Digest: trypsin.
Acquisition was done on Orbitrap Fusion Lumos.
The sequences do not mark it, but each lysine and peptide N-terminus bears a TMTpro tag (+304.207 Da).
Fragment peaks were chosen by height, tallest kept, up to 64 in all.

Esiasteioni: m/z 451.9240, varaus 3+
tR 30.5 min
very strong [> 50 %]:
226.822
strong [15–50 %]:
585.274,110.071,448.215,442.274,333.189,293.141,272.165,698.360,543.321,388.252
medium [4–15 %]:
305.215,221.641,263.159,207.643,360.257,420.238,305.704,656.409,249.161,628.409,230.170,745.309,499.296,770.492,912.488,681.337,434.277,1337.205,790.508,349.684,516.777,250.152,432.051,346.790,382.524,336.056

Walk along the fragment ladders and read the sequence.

The precursor sits at m/z 451.9240 with charge 3+, so the neutral mass is 1352.750 Da.

y-ion ladder, read starting at the C-terminus, from H2O plus a proton (19.018):
y? 333.189: +314.171 = a gap, not read here
y? 448.215: +115.026 = D
y? 585.274: +137.059 = H
y? 698.360: +113.086 = L/I
y? 912.488: +214.128 = perhaps L/I + T (order unknown)
How far from the last y ion to MH+? 441.27 = H with the terminal +304.21

b ions in order from the N-terminus, measured from a proton (1.007):
b1 442.274: +441.267 = H with the terminal +304.21
b2 543.321: +101.047 = T
b3 656.409: +113.088 = L/I

What the steps support is HTLLHD{314.171}; they leave the rest open. L stands for leucine or isoleucine, which have the same mass.

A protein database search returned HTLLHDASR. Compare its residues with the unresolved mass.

The gap of 314.171 is ASR, calculated 314.170.
Total: 1352.749 Da calculated, 1352.750 Da from the precursor.

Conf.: 99%
Peak identities:
imm H: 110.071
b1++: 221.641
b2-H2O++: 263.159
b2++: 272.165
y5++: 293.141
cleaved tag: 305.215
y3+: 333.189
y6++: 349.684
b1+: 442.274
y4+: 448.215
b2+: 543.321
y5+: 585.274
a3+: 628.409
b3+: 656.409
y6-NH3+: 681.337
y6+: 698.360
y8+: 912.488